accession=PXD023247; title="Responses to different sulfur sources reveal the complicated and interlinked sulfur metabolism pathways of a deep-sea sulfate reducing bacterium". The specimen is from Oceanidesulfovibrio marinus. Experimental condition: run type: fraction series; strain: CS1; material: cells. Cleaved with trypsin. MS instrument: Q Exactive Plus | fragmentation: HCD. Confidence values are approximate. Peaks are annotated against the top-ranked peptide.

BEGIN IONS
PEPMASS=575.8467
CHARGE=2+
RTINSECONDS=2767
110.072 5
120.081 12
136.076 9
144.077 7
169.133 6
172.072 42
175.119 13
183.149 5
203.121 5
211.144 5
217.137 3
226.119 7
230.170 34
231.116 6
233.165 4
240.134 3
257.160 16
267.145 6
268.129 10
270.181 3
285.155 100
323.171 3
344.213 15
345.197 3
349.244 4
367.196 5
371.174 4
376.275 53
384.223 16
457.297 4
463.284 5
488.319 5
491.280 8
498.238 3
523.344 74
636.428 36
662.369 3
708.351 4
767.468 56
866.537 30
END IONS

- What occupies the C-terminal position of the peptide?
  K, that is, lysine.

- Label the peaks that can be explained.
  285.155 b(3), 523.344 y(2), 767.468 y(4), 376.275 y(1), 172.072 b(2), 636.428 y(3), 230.170 tag ion, 866.537 y(5), 384.223 b(4), 257.160 a(3), 120.081 F immonium, 268.129 b(3)-17, 144.077 a(2), 267.145 b(3)-18, 231.116 int(VM), 203.121 int(VM-28), 367.196 b(4)-17, 270.181 int(GLV), 498.238 b(5)-17

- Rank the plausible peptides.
  1) NGLVMIFK(tmt) 99%

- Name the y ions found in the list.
  y1, y2, y3, y4 and y5.

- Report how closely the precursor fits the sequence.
  By calculation the m/z is 575.8464, which means an error of +0.5 ppm.